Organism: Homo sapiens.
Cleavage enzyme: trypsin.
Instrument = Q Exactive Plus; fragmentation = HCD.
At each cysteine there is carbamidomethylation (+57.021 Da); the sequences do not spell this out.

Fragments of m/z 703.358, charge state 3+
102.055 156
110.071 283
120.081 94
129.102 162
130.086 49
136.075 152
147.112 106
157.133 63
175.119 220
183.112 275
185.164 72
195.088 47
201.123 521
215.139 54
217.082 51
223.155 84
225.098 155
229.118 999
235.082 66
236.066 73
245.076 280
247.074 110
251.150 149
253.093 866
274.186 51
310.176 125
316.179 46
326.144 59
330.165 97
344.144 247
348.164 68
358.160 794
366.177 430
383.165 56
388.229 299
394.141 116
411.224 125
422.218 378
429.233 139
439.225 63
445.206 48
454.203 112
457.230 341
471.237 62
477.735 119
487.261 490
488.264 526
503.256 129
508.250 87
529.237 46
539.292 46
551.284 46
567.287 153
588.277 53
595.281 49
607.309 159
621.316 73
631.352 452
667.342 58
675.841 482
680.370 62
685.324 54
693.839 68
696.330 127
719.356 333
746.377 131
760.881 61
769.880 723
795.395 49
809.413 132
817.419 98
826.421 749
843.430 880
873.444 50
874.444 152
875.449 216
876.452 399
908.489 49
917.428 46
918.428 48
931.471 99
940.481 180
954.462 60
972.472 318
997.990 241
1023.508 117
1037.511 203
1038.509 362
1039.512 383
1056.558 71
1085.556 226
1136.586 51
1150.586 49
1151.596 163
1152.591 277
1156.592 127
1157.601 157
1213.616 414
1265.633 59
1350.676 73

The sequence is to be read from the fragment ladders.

Precursor neutral mass is 2107.052 Da (m/z 703.358, charge state 3+).

y series, read from the C-terminus, starting from water plus a proton (19.018):
y1 175.119: +156.101 = R
y2 274.186: +99.067 = V
y3 388.229: +114.043 = N
y4 503.256: +115.027 = D
y5 631.352: +128.096 = K
y6 746.377: +115.025 = D
y7 843.430: +97.053 = P
y8 972.472: +129.042 = E
y9 1085.556: +113.084 = L/I
y10 1156.592: +71.036 = A
y11 1213.616: +57.024 = G
y12 1350.676: +137.060 = H
MH+ minus the last y ion: 757.38 = unidentified residues

b series, read from the N-terminus, beginning at a proton (1.007):
b2 229.118: +228.111 = a mass that would fit D + L/I, or E + V, or M + P
b3 358.160: +129.042 = E
b4 457.230: +99.070 = V
b ion 1023.508: +566.278 = unidentified residues
b ion 1136.586: +113.078 = L/I
b ion 1265.633: +129.047 = E

Across the two ladders, b 457.230 to the complement of y 1350.676: 301.16 = unidentified residues

Partial sequence: {228.111}EV{301.16}HGALEPDKDNVR. Each L may be isoleucine.

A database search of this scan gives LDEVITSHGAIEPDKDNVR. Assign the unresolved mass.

Gap 228.111 -> LD (228.111)
Gap 301.16 -> ITS (301.164)
The peptide's calculated mass is 2107.055 Da.

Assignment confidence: confident
Fragment ions: y1+ 175.119 | y2+ 274.186 | y3+ 388.229 | y4+ 503.256 | y5+ 631.352 | y5++ 316.179 | y6+ 746.377 | y7+ 843.430 | y7++ 422.218 | y8+ 972.472 | y9+ 1085.556 | y10+ 1156.592 | y11+ 1213.616 | y11++ 607.309 | y12+ 1350.676 | y12++ 675.841 | y13++ 719.356 | y14++ 769.880 | y15++ 826.421 | y17++ 940.481 | y18++ 997.990 | b2+ 229.118 | b3+ 358.160 | b4+ 457.230 | b10+ 1023.508 | b11+ 1136.586 | b12+ 1265.633 | y8-H2O+ 954.462 | y8-H2O++ 477.735 | y14-H2O++ 760.881 | y15-H2O++ 817.419 | y17-H2O++ 931.471 | a2+ 201.123 | a3+ 330.165 | a4+ 429.233 | int. HG 195.088 | int. IT 215.139 | int. DE-CO 217.082 | int. SH 225.098 | int. DE 245.076 | int. TSH 326.144 | int. DEV 344.144 | int. TSHG 383.165 | int. AIEP 411.224 | int. ITSH 439.225 | immonium E 102.055 | immonium H 110.071 | y10+ isotope 1157.601